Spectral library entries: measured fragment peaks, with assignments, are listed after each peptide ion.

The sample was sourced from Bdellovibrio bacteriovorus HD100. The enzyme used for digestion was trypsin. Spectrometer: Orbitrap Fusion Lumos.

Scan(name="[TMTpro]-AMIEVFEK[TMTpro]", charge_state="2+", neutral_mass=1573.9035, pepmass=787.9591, msms=[(1542.844, 4.5), (1419.792, 61.4), (1417.781, 78.7), (1414.773, 84.0), (1413.773, 56.6), (1399.776, 9.1), (1396.761, 7.2), (1395.763, 4.9), (1388.804, 4.6), (1345.747, 13.3), (1343.734, 5.3), (1341.198, 4.4), (1270.698, 14.9), (1225.725, 4.0), (1199.661, 23.5, "y7"), (1155.937, 5.2), (1124.599, 36.2, "b7"), (1068.624, 20.3, "y6"), (995.554, 26.7, "b6"), (967.557, 5.8, "a6"), (966.531, 5.1), (955.541, 37.9, "y5"), (848.486, 75.4, "b5"), (826.497, 41.9, "y4"), (820.489, 8.4, "a5"), (798.418, 5.1), (749.417, 100.0, "b4"), (745.437, 5.1), (727.429, 62.0, "y3"), (721.421, 9.3, "a4"), (716.404, 4.0), (691.354, 5.2), (688.362, 5.1), (620.376, 46.6, "b3"), (592.381, 12.1, "a3"), (580.361, 24.2, "y2"), (562.350, 9.2, "y2-H2O"), (507.291, 76.6, "b2"), (479.298, 8.2, "a2"), (451.320, 54.6, "y1"), (418.299, 7.0), (400.660, 3.7), (388.288, 8.2), (376.251, 61.7, "b1"), (348.256, 18.2, "a1"), (305.214, 30.6, "tag ion"), (258.387, 4.0), (243.416, 4.6), (233.180, 11.7), (232.176, 8.3), (230.170, 30.4), (226.827, 59.2), (226.811, 16.7), (226.802, 4.3), (217.137, 4.0)])
Estimated probability: 99%

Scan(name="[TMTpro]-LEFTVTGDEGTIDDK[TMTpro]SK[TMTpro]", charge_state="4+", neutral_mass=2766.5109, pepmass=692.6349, msms=[(2478.646, 1.4), (2259.778, 1.3), (1156.028, 1.6), (1105.554, 1.3), (1087.561, 2.2), (973.494, 1.8), (954.557, 2.0), (943.460, 1.3), (937.513, 1.6), (894.525, 3.7, "b5"), (886.981, 2.4, "y11++"), (876.516, 2.1, "b5-H2O"), (853.480, 1.7), (841.473, 6.4), (834.545, 2.6), (833.545, 1.9), (824.450, 2.0), (823.461, 1.8), (795.456, 6.6, "b4"), (779.427, 8.4), (778.439, 2.3), (777.445, 6.4, "b4-H2O"), (736.433, 5.0, "y8++"), (712.430, 8.1), (707.419, 1.9), (705.410, 2.1), (675.435, 100.0), (674.452, 47.3), (664.403, 39.8), (632.393, 17.1), (598.387, 6.4), (579.313, 34.1), (578.312, 10.4), (564.402, 6.6), (547.341, 6.8, "b2"), (543.344, 3.1, "y4++"), (538.351, 2.8, "y2"), (533.324, 5.7), (511.759, 2.7), (498.792, 1.4), (485.830, 2.7, "y3++"), (451.320, 65.0, "y1"), (435.260, 4.4), (434.256, 3.7), (424.725, 1.2), (420.240, 2.5), (398.231, 2.0), (390.218, 3.1), (389.225, 2.2), (388.288, 4.3), (388.258, 1.2), (327.130, 1.5), (323.226, 1.2), (305.215, 6.4, "tag ion"), (300.120, 1.4), (274.102, 1.3, "TGD internal"), (262.085, 1.8), (244.092, 2.0), (232.902, 1.3), (232.177, 2.3), (230.170, 5.3), (226.832, 6.3), (226.816, 19.4)])
Estimated probability: 98%